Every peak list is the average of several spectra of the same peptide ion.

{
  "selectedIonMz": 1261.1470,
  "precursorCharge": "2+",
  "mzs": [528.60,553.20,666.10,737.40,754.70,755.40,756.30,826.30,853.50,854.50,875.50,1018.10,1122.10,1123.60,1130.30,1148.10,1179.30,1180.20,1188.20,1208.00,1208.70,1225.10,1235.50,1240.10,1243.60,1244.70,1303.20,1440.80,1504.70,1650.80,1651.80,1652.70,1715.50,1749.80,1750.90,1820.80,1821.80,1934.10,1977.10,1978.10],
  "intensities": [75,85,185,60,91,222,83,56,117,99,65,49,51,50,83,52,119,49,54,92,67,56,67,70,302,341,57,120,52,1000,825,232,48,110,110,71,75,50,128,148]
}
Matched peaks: 1440.80 is y13 | 1650.80 is y15 | 1749.80 is y16 | 875.50 is y16^2 | 1820.80 is y17 | 1934.10 is y18 | 1018.10 is y19^2 | 755.40 is b8-NH3 | 853.50 is b9-H2O | 1977.10 is b19-NH3 | 1179.30 is b23-H2O^2 | 1504.70 is a15 | 756.30 is b8-NH3 iso1 | 1651.80 is y15 iso1 | 1750.90 is y16 iso1 | 1821.80 is y17 iso1 | 1978.10 is b19-NH3 iso1
Candidate: QVGMATLAVPIHNAEEAFNPNAVK (fairly high)
Modifications: none; Molecular formula: C111H177N31O34S; Calculated mass: 2520.2795 Da; Bond coverage: 6 of 23; From protein: 3-deoxy-manno-octulosonate cytidylyltransferase (kdsB, P04951); Protein's organism: Escherichia coli; Residues whose order the peaks leave open: Q1-A5, P10-I11, H12-K24

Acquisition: The biological source of the sample is Escherichia coli. Dissociation method: CID. Fragment tolerance: 0.5 m/z.